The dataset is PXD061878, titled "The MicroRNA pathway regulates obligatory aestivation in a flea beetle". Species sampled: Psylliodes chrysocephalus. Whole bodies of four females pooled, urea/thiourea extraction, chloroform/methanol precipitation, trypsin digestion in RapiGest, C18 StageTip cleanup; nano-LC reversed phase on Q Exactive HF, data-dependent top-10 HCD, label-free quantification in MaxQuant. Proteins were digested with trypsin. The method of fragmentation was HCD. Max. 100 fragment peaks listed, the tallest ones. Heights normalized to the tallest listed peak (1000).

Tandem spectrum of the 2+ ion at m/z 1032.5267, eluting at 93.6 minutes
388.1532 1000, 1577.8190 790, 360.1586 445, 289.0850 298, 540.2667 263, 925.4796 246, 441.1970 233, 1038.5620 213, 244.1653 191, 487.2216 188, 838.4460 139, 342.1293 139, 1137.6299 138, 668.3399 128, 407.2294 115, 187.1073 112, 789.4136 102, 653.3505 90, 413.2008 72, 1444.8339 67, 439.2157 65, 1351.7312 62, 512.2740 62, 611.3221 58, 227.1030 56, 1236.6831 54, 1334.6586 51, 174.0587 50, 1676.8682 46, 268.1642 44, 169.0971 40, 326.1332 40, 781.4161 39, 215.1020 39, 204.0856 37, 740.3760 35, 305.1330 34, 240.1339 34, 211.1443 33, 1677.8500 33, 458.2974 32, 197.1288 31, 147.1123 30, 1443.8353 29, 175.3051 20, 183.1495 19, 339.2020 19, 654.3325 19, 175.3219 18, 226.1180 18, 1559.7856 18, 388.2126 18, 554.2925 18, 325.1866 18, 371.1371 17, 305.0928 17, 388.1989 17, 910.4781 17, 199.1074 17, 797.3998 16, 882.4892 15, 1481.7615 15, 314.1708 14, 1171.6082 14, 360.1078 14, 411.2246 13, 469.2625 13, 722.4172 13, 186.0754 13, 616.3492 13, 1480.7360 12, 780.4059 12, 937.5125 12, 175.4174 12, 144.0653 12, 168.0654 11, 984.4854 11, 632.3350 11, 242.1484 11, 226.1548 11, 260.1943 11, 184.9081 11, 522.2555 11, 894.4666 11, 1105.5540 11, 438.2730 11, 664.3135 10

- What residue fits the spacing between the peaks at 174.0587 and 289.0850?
  Taking the difference yields 115.0263, in agreement with aspartate (D), residue mass 115.0269.

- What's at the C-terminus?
  K (lysine).

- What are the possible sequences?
  (ac)-MDVVPEDVVISGIGGFYPK
Match confidence: 0.99
Close rivals: none in contention

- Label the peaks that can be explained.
  147.11: y1; 174.06: b1; 187.11: internal DV-CO; 197.13: internal VP; 199.11: internal PE-CO; 215.10: internal DV; 226.15: y2-H2O; 227.10: internal PE; 244.17: y2; 289.09: b2; 314.17: internal DVV; 342.13: internal PED; 360.16: a3; 388.15: b3; 407.23: y3; 411.22: internal DVVP; 441.20: internal VPED; 487.22: b4; 540.27: internal PEDVV; 554.29: y4; 611.32: y5; 653.35: internal PEDVVI; 668.34: y6; 780.41: y15-H2O^2+; 781.42: y7; 789.41: y15^2+; 838.45: y8; 925.48: y9; 1038.56: y10; 1137.63: y11; 1351.73: y13; 1577.82: y15

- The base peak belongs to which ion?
  Assignment for m/z 388.1532: b3, i.e. the first 3 residues (MDV), charge 1+.

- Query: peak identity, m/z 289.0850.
  The m/z 289.0850 peak is b2, meaning the first 2 residues (MD), charge 1+.